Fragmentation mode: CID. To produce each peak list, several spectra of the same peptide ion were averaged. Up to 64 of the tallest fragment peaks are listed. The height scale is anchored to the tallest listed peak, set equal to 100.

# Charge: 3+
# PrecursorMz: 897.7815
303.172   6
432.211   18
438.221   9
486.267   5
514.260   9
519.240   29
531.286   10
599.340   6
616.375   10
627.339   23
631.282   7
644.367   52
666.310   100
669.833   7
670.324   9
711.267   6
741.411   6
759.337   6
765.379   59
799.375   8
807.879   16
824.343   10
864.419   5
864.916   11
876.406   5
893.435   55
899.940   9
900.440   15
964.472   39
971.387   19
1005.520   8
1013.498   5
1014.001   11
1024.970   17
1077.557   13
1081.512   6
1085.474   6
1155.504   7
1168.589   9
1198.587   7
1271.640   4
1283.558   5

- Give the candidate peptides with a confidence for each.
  {"LFVGNLPYTYTSEELAQVFSEAGR": 0.99}

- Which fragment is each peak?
  y3: 303.172
y4: 432.211
y5: 519.240
y6: 666.310
y7: 765.379
y8: 893.435
y9: 964.472
y10: 1077.557
b5: 531.286
b6: 644.367
b7: 741.411
b9: 1005.520
b10: 1168.589
y8-17: 876.406
y8-18^2: 438.221
b5-17: 514.260
b6-17: 627.339
a6: 616.375